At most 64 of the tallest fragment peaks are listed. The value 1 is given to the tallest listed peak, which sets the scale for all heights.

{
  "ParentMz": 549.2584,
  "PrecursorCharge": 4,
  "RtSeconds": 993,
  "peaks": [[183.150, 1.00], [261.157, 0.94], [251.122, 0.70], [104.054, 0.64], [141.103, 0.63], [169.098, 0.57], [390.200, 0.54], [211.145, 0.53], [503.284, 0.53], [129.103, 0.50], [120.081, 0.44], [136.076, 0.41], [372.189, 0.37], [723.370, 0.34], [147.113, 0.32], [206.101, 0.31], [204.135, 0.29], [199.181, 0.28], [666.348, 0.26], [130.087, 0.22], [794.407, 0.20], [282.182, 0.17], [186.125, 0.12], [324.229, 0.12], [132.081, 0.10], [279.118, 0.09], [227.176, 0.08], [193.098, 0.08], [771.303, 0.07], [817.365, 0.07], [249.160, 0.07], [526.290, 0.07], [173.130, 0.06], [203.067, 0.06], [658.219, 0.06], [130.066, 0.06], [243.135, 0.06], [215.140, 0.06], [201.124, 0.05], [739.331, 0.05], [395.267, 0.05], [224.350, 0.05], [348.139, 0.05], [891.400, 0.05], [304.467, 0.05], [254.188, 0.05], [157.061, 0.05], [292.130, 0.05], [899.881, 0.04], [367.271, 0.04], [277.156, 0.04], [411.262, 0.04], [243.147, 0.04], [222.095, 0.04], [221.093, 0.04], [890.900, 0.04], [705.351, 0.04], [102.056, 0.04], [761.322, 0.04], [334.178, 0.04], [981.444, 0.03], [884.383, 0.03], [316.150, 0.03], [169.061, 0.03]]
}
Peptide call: SAYPGQITSNMFCAGYLEGGK
Estimated confidence: 90%
Species: Bos taurus
Observed mass: 2193.004 Da
Assigned peaks:
- 102.056: imm(E)
- 104.054: imm(M)
- 120.081: imm(F)
- 129.103: y1-H2O+
- 130.087: y1-NH3+
- 136.076: imm(Y)
- 147.113: y1+
- 186.125: y2-H2O+
- 193.098: int. GY-CO
- 204.135: y2+
- 215.140: int. IT
- 221.093: int. GY
- 243.135: int. LE
- 243.147: y3-H2O+
- 249.160: int. YL-CO
- 251.122: int. MF-CO
- 261.157: y3+
- 277.156: int. YL
- 279.118: int. MF
- 292.130: int. AGY
- 334.178: int. GYL
- 372.189: y4-H2O+
- 390.200: y4+
- 503.284: y5+
- 666.348: y6+
- 723.370: y7+
- 739.331: y14++
- 794.407: y8+

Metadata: Material from Dolichospermum flos-aquae 04-10 was analysed. Sample conditions: material: purified gas vesicles; treatment: cross-linker DSSO. Protease used: trypsin. Setup: Q Exactive HF, HCD.